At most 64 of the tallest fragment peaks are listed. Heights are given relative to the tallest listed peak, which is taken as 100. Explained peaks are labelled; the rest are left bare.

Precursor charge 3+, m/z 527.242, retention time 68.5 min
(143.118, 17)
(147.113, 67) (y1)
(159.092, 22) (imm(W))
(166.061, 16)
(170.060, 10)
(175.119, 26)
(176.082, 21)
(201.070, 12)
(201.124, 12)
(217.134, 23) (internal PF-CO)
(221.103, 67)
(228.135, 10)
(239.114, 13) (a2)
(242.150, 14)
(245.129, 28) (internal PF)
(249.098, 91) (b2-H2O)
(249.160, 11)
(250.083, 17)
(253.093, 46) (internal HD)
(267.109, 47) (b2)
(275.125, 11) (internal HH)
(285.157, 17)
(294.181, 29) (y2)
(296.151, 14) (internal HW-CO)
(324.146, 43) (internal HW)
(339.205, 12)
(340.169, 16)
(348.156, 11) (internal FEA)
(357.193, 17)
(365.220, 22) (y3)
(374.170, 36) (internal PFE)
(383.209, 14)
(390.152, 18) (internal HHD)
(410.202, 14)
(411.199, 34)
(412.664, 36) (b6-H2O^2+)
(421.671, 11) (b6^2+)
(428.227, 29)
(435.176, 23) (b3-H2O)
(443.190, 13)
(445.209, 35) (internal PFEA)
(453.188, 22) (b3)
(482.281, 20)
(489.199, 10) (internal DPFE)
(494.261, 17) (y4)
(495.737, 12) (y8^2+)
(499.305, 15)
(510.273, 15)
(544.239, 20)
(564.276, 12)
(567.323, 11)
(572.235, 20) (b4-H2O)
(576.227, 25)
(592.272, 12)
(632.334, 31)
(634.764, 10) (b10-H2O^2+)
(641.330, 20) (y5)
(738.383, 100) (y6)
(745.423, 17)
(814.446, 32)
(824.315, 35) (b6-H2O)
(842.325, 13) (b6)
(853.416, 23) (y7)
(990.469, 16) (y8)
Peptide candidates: {"EHWHHDPFEAFK": 0.99}
Modifications: none | Chemical formula: C75H94N20O19 | Matched intensity: 60% | Cleavages seen: 10 of 11 | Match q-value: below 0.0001 | Residues whose order the peaks leave open: E1-H2

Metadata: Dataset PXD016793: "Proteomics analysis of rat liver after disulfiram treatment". Derived from Rattus norvegicus. Experimental condition: strain: Sprague-Dawley; material: liver; treatment: disulfiram; dose: 100 mg/kg body weight; medium: standard diet; time: 12 weeks. Proteins were cut into peptides with trypsin. The measurements used Q Exactive as the mass spectrometer and HCD for fragmentation.